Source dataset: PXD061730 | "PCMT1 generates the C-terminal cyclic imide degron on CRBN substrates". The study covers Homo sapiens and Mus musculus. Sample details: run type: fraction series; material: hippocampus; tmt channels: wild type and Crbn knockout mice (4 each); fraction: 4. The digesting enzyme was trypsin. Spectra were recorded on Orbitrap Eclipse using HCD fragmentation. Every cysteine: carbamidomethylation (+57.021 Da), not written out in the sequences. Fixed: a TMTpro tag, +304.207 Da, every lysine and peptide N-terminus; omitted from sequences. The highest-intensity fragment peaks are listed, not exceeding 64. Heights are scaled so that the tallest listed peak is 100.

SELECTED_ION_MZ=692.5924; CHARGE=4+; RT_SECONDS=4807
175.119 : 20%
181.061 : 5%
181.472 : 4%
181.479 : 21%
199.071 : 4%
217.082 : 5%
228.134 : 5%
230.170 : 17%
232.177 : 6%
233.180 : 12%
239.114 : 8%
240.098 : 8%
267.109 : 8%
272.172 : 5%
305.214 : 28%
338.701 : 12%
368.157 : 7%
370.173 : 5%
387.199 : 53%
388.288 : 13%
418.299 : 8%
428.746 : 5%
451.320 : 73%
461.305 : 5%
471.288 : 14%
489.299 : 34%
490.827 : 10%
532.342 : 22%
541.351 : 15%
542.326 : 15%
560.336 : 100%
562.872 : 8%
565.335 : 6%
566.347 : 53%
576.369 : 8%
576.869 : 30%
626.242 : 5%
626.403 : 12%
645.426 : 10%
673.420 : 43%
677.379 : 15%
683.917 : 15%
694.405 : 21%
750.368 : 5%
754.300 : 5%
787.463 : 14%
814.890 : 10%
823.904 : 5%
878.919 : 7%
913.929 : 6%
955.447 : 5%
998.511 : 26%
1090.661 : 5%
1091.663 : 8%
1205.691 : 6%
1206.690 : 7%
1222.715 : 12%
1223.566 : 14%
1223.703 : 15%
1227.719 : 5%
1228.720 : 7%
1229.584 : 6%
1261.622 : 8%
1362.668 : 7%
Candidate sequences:
  PSALNSEEETHEQSTEQDK	firm
Mods: only the fixed ones
Chemical formula: C102[13C]14H185N27[15N]4O46
Calculated mass: 2766.3441 Da
Precursor error: -1.3 ppm
Matched intensity: 57%
Cleavages seen: 12 of 18
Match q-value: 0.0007
Protein: SPARC-like protein 1 (Sparcl1, P70663)
Peak annotations:
* 199.071 = int SE-H2O
* 217.082 = int SE
* 228.134 = int LN
* 239.114 = int TH
* 267.109 = int HE
* 305.214 = tag ion
* 338.701 = y3-H2O++
* 368.157 = int ETH
* 451.320 = y1
* 461.305 = a2
* 471.288 = b2-H2O
* 489.299 = b2
* 532.342 = a3
* 542.326 = b3-H2O
* 560.336 = b3
* 566.347 = y2
* 645.426 = a4
* 673.420 = b4
* 677.379 = y3-NH3
* 694.405 = y3
* 750.368 = b11++
* 787.463 = b5
* 814.890 = b12++
* 878.919 = b13++
* 913.929 = b14-NH3++
* 1261.622 = b9
* 1362.668 = b10